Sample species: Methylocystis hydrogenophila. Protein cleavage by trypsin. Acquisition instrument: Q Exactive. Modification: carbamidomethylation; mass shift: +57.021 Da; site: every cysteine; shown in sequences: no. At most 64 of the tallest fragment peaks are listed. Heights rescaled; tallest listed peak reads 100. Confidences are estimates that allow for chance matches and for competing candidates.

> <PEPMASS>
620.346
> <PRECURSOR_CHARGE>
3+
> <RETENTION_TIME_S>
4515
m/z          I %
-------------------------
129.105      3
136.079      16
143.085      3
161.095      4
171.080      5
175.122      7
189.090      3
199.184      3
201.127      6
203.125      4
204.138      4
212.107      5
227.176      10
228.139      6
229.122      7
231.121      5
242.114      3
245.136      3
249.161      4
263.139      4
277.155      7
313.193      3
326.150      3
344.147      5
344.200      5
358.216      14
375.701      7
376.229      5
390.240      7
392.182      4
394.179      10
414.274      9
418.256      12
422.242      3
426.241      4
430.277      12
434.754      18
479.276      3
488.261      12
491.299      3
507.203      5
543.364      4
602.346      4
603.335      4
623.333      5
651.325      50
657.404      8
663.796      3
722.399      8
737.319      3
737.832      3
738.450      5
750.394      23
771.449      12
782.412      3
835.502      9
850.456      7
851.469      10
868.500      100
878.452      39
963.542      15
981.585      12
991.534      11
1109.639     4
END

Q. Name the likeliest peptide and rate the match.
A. RYPAYVQLPNNLGVVR - 99%

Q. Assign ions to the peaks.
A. y8 868.500, b5 651.325, b7 878.452, b6 750.394, y8++ 434.754, a8 963.542, y4 430.277, b4 488.261, y7 771.449, y9 981.585, b8 991.534, y8-NH3 851.469, a6 722.399, y6 657.404, a7 850.456, b6++ 375.701, a5 623.333, y8-NH3++ 426.241, y10 1109.639, internal YV 263.139, y5 543.364, y9++ 491.299

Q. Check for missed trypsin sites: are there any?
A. 1, after R1.

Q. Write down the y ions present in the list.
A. y4, y5, y6, y7, y8, y9 and y10.

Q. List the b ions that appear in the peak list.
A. b4, b5, b6, b7 and b8.

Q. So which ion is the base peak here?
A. The peak at m/z 868.500 comes from y8, that is, the last 8 residues (PNNLGVVR), charge 1+.